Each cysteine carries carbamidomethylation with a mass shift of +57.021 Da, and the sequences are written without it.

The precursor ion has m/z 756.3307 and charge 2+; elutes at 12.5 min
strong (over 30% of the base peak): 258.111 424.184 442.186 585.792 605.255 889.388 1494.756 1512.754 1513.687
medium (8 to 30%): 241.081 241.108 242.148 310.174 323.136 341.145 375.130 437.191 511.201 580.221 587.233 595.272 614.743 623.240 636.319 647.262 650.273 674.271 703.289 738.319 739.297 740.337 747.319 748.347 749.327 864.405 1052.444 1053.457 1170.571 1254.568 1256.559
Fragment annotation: 310.17 is y2, 703.29 is y5, 889.39 is y7, 1052.44 is y8, 1254.57 is y10, 258.11 is b2, 241.08 is b2-NH3, 341.15 is b3-H2O, 442.19 is b4-H2O, 605.26 is b5-H2O, 747.32 is precursor-H2O++
Leading candidate: EQTTYSVDDYYK
Match probability: 90%
Modifications: none; Elemental formula: C67H94N14O26; Intensity explained: 29%; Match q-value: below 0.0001; Protein match: ISWI chromatin-remodeling complex ATPase ISW2 (ISW2, Q08773); Precursor neutral mass: 1510.647 Da

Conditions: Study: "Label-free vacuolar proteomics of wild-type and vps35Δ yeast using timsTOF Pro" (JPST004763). The origin of the sample is Saccharomyces cerevisiae. Enzyme: trypsin. Recorded on timsTOF Pro.